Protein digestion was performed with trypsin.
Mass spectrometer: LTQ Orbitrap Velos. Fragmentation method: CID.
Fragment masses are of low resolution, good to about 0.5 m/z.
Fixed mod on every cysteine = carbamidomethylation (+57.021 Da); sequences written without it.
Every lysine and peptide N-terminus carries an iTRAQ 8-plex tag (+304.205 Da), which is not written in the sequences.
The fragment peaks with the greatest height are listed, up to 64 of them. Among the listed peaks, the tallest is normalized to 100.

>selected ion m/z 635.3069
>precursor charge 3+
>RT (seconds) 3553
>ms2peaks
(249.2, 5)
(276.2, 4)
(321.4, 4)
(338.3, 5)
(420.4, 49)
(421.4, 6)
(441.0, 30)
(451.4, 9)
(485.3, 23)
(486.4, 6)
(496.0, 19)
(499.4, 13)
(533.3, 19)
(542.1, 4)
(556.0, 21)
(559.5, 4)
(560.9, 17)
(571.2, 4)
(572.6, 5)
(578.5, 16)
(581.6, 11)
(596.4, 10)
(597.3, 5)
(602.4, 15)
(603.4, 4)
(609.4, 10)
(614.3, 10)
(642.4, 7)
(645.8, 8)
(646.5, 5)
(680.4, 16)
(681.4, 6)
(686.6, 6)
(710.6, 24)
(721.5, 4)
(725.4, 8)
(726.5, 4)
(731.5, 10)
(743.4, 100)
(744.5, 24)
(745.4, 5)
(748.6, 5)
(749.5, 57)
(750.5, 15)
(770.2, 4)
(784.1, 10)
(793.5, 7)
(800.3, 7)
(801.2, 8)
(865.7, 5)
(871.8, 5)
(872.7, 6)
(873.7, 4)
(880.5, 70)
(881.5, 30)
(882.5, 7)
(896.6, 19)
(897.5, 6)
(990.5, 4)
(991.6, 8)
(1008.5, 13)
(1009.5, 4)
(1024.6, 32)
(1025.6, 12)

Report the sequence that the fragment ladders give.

The precursor is at m/z 635.3069, its charge is 3+, and its neutral mass is 1902.899 Da.

y series, reading in from the C-terminus, initial value water plus a proton (19.018):
y2 338.3: +319.3 = a gap that fits R + Y (order open)
y3 485.3: +147.0 = F
y4 614.3: +129.0 = E
y5 743.4: +129.1 = E
y6 880.5: +137.1 = H
y7 1008.5: +128.0 = Q
How far from the last y ion to MH+? 895.4 = a gap (residues unknown)

b ladder from the N-terminus, baseline proton = 1.007:
b1 420.4: +419.4 = D with the terminal +304.21
b2 533.3: +112.9 = L/I
b4 749.5: +216.2 = a gap that fits D + T, or E + S (order open)
b5 896.6: +147.1 = F
b6 1024.6: +128.0 = Q

From these steps alone: DL[216.2 Da]FQHEEF[319.3 Da]. L is written for L/I.

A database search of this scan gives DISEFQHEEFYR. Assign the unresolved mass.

216.2: SE, 216.075 by calculation
319.3: YR, 319.164 by calculation
Its calculated mass is 1902.905 Da, and the precursor gives 1902.899.

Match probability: 0.99
Assigned peaks:
  743.4 y5
  880.5 y6
  749.5 b4
  420.4 b1
  1024.6 b6
  441.0 y6 2+
  881.5 y6 13C
  710.6 b9 2+
  744.5 y5 13C
  485.3 y3
  533.3 b2
  496.0 y7-H2O 2+ or y11 3+
  896.6 b5
  578.5 y8 2+
  602.4 b3-H2O
  750.5 b4 13C
  1008.5 y7
  1025.6 b6 13C
  581.6 b7 2+
  731.5 b4-H2O
  614.3 y4
  596.4 y4-H2O
  784.1 b10 2+
  725.4 y5-H2O
  645.8 b8 2+
  486.4 y3 13C
  421.4 b1 13C
  897.5 b5 13C
  686.6 y10 2+
  865.7 b11 2+
  338.3 y2
  726.5 y5-H2O 13C
  721.5 a4
  1009.5 y7 13C
  990.5 y7-H2O
  603.4 b3-H2O 13C